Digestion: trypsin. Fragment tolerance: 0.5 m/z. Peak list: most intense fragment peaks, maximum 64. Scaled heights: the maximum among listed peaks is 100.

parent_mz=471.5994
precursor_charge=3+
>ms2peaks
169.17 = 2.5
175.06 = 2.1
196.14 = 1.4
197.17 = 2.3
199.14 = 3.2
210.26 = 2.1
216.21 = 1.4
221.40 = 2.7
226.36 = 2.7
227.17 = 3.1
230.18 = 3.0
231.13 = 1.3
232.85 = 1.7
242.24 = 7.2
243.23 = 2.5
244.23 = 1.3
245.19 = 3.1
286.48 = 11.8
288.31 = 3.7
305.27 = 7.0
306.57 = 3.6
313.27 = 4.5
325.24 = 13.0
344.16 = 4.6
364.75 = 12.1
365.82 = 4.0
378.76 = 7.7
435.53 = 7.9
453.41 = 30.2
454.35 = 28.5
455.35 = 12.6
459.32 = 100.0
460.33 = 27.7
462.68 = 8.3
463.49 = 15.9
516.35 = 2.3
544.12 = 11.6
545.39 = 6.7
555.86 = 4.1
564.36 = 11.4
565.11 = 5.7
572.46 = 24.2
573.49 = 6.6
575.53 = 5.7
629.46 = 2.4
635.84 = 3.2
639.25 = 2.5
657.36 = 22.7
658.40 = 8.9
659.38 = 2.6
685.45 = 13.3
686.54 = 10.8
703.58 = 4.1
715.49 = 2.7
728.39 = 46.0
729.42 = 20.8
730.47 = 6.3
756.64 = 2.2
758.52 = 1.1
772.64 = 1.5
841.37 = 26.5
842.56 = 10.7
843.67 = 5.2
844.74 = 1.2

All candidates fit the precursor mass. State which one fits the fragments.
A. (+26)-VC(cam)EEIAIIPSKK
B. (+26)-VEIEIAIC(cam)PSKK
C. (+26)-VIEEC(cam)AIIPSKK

Select A ((+26)-VC(cam)EEIAIIPSKK).

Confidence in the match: probable, 90%
Peak labels: y4 459.32, b6 728.39, y4 M+1 460.33, b7 841.37, y5 572.46, b5 657.36, b6 M+1 729.42, y6 685.45, b6(2+) 364.75, b4 544.12, y10(2+) 564.36, b7 M+1 842.56, b5 M+1 658.40, y8(2+) 435.53, y7(2+) 378.76, y5 M+1 573.49, y4(2+) 230.18, y7 756.64